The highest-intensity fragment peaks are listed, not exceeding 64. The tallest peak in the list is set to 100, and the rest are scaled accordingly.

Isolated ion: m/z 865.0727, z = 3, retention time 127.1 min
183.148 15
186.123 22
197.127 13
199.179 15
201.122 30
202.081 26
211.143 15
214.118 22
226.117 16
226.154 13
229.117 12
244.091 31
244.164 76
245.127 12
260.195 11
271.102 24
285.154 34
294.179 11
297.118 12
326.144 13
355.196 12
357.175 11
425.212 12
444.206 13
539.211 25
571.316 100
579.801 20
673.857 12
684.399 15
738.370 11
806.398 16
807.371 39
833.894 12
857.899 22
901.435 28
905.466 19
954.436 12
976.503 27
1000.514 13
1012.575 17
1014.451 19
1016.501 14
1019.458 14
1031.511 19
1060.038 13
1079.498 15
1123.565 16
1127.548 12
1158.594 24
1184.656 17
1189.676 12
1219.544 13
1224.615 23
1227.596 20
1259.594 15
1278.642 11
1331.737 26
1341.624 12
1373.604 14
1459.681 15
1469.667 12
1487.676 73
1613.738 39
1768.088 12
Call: SLQDIENEYNYTFAVEESASKR 0.90
PTMs: none
Chemical formula: C112H169N29O42
Theoretical neutral mass: 2592.1980 Da
Intensity explained: 12%
Backbone bonds with an ion: 8 of 21
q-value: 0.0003
Neutral mass: 2592.196 Da
Assigned peaks:
* 201.12 = b2
* 444.21 = b4
* 806.40 = y7
* 905.47 = y8
* 954.44 = y16^2+
* 976.50 = y9
* 1123.57 = y10
* 1224.62 = y11

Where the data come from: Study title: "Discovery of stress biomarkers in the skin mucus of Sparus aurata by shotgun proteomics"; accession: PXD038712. The sample under study is from Sparus aurata. Recorded for this sample: material: skin mucus; treatment: hypoxia. The protein sample was treated with trypsin for digestion. The mass spectrometer used for acquisition was Q Exactive.